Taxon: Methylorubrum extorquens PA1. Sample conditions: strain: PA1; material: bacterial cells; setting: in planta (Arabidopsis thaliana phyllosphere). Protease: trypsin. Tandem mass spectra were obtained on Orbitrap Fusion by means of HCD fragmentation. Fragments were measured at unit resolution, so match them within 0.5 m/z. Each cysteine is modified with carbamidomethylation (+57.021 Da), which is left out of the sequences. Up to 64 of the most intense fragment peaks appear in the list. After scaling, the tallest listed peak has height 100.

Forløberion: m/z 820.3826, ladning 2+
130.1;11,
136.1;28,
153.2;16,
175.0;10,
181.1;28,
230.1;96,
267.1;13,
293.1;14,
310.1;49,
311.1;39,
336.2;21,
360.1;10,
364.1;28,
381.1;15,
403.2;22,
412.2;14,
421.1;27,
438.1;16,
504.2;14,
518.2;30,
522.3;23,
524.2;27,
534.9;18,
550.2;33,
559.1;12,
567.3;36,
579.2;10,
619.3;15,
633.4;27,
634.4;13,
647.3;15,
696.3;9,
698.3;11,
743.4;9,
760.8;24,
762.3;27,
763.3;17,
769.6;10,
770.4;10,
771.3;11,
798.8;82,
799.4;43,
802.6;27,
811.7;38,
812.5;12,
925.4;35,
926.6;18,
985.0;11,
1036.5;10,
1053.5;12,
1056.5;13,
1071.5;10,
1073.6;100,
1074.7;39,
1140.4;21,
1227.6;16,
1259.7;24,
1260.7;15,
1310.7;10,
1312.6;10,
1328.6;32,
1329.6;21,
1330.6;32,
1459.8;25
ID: (carb)-HEAGEPDTATEQALK, tentative
Observed mass: 1638.751 Da
Marked peaks:
- 1073.6: y10
- 310.1: b2
- 1074.7: y10 isotope
- 811.7: precursor-H2O^2+
- 567.3: b5
- 1330.6: y13
- 181.1: b1
- 1459.8: y14
- 1259.7: y12
- 438.1: b4
- 153.2: a1
- 1260.7: y12 isotope
- 381.1: b3
- 1056.5: y10-NH3
- 130.1: y1-NH3
- 1312.6: y13-H2O
- 743.4: y7-NH3